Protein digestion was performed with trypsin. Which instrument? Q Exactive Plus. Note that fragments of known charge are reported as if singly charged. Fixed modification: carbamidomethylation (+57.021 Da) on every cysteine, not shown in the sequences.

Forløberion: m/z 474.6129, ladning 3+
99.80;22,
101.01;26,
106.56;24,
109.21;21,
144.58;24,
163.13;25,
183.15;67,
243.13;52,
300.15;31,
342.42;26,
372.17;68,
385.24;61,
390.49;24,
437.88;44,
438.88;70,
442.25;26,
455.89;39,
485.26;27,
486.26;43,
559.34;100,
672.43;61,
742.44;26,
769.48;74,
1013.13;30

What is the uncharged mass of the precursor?
The expression (m/z − 1.00728) × 3 evaluates to 1420.817 Da.

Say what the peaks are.
  559.34 y5
  672.43 y6
  769.48 y7
  385.24 y7 2+
  243.13 b2
  372.17 b3
  485.26 b4
  300.15 internal VEA

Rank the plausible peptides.
LEELPAPIVEALK
Assignment confidence: 0.99

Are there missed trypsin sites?
Missed cleavages: none.

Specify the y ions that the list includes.
y5, y6 and y7.